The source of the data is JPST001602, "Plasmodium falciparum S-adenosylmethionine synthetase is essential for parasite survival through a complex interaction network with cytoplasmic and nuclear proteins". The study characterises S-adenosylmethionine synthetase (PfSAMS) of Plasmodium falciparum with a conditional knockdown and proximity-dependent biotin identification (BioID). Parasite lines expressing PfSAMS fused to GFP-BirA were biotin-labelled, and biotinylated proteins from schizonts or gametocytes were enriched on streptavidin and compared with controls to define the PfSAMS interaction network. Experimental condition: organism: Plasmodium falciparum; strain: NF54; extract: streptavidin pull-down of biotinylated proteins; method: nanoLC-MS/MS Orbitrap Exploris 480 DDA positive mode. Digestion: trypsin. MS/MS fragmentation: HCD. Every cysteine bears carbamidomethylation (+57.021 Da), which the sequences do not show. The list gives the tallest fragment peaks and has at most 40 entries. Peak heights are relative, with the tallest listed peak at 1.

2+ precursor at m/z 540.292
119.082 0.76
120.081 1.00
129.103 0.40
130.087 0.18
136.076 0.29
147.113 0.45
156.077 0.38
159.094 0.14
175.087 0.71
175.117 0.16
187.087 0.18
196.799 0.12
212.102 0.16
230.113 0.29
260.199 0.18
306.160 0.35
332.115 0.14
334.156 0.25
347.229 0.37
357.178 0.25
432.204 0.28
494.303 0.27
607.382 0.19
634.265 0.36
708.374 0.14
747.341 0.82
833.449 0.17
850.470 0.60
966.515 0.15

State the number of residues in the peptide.
9 residues.

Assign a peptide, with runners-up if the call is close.
TQNELFSLK 99%

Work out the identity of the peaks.
y1 at 147.11, y2 at 260.20, y3 at 347.23, y4 at 494.30, y5 at 607.38, y7 at 850.47, b2 at 230.11, y1-H2O at 129.10, y1-NH3 at 130.09, y7-NH3 at 833.45, b2-H2O at 212.10, int(NEL) at 357.18, immonium F at 120.08

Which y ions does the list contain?
y1, y2, y3, y4, y5 and y7.

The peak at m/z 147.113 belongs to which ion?
At m/z 147.113: y1, corresponding to the last residue (K), charge 1+.